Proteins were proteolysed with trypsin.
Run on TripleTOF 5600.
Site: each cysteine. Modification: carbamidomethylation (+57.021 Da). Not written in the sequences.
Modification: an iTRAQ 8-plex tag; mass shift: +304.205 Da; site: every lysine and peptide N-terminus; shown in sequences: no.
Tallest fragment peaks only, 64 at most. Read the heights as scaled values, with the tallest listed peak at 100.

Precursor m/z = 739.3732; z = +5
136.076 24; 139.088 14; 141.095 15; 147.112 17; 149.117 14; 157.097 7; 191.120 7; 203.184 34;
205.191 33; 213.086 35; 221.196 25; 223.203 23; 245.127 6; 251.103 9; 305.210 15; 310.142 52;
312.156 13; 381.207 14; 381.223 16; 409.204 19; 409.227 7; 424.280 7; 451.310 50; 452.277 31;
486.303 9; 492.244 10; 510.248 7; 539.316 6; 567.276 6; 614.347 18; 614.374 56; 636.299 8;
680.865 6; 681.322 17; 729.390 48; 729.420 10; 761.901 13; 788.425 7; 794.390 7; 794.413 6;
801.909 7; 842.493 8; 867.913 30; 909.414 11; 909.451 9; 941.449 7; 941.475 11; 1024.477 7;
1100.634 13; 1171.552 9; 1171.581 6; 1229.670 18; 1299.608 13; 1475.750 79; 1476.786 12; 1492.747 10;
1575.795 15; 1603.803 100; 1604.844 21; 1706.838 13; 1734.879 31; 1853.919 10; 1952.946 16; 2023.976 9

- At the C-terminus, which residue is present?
  Lysine, i.e. K.

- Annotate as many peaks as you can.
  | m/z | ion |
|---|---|
| 451.31 | y(1) +K |
| 614.37 | y(2) +Y |
| 842.49 | y(4) +LD |
| 761.90 | y(11)^2+ |
| 452.28 | b(1) +F |
| 539.32 | b(2) +S |
| 486.30 | b(3)^2+ +K |
| 1100.63 | b(4) +E |
| 1229.67 | b(5) +E |
| 680.87 | b(6)^2+ +M |
| 1475.75 | b(7) +D |
| 1603.80 | b(8) +Q |
| 1734.88 | b(9) +M |
| 867.91 | b(9)^2+ |
| 941.48 | b(10)^2+ +F |
| 1952.95 | b(11) +A |
| 2023.98 | b(12) +A |
| 729.39 | b(7)-H2O^2+ |
| 424.28 | a(1) |
| 213.09 | PD internal |
| 245.13 | FP internal |
| 409.20 | PPDV internal |
| 510.25 | PPDVT internal |
| 136.08 | immonium Y |
| 305.21 | cleaved tag |

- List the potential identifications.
  FSKEEMDQMFAAFPPDVTGNLDYK [almost certain]

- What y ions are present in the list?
  y1, y2, y4 and y11.

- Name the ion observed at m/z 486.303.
  m/z 486.303, ion b(3)^2+, the first 3 residues (FSK), charge 2+.